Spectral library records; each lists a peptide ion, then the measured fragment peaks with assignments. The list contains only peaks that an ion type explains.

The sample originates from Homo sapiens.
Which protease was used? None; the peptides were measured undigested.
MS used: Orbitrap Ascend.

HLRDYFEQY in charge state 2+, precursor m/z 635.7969
picco 110.071: 8 immonium H
picco 120.081: 5 immonium F
picco 136.076: 11 immonium Y
picco 182.081: 8 y1
picco 223.156: 5 a2
picco 240.098: 2 int(EQ-H2O)
picco 251.150: 5 b2
picco 258.109: 2 int(EQ)
picco 261.643: 2 b4++
picco 277.119: 1 int(FE)
picco 292.129: 15 y2-H2O
picco 293.114: 11 y2-NH3
picco 310.140: 4 y2
picco 343.175: 5 b5++
picco 407.252: 1 b3
picco 422.158: 1 y3-NH3
picco 522.280: 6 b4
picco 536.251: 2 b8-H2O++
picco 536.749: 4 b8-NH3++
picco 626.788: 2 precursor-H2O++
picco 657.345: 2 a5
picco 668.315: 2 b5-NH3
picco 685.341: 7 b5
picco 804.412: 25 a6
picco 815.381: 1 b6-NH3
picco 832.412: 30 b6
picco 933.459: 19 a7
picco 961.453: 100 b7
picco 1003.419: 3 y7-NH3
picco 1020.443: 11 y7
picco 1061.519: 15 a8
picco 1072.491: 2 b8-NH3
picco 1089.510: 90 b8
picco 1116.508: 3 y8-NH3
picco 1133.529: 8 y8
picco 1270.584: 57 precursor
Confidence in the match: 99%

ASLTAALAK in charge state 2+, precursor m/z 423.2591
picco 129.102: 11 y1-H2O
picco 130.086: 5 y1-NH3
picco 147.113: 7 y1
picco 157.134: 8 int(AL-CO)
picco 159.076: 7 b2
picco 173.092: 5 int(TA)
picco 185.129: 3 int(AL)
picco 187.144: 4 int(LT-CO)
picco 197.129: 4 int(LT-H2O)
picco 200.140: 2 y2-H2O
picco 201.123: 5 y2-NH3
picco 215.139: 6 int(LT)
picco 218.150: 13 y2
picco 226.119: 3 int(TAA-H2O)
picco 244.129: 9 int(TAA)
picco 254.149: 8 b3-H2O
picco 256.167: 4 int(AAL)
picco 327.204: 3 int(AALA)
picco 331.235: 10 y3
picco 335.218: 3 y7-H2O++
picco 355.199: 3 b4-H2O
picco 357.213: 8 int(LTAA)
picco 402.272: 10 y4
picco 426.234: 4 b5-H2O
picco 473.309: 36 y5
picco 497.272: 3 b6-H2O
picco 556.346: 2 y6-H2O
picco 574.356: 100 y6
picco 669.430: 4 y7-H2O
picco 687.440: 59 y7
picco 756.463: 20 y8-H2O
picco 774.475: 23 y8
Confidence in the match: 99%

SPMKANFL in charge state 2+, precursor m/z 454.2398
picco 120.081: 85 immonium F
picco 132.102: 34 y1
picco 157.097: 44 a2
picco 185.092: 6 b2
picco 279.171: 13 y2
picco 288.134: 5 a3
picco 314.184: 7 int(KAN)
picco 333.157: 9 int(ANF)
picco 357.195: 12 int(PMK)
picco 402.212: 9 y7-NH3++
picco 515.266: 12 b5
picco 592.347: 32 y5
picco 629.308: 31 b6
picco 689.346: 9 int(PMKANF)
picco 706.360: 15 y6-NH3
picco 723.384: 62 y6
picco 748.379: 52 a7
picco 759.348: 10 b7-NH3
picco 776.374: 69 b7
picco 820.439: 100 y7
Confidence in the match: 99%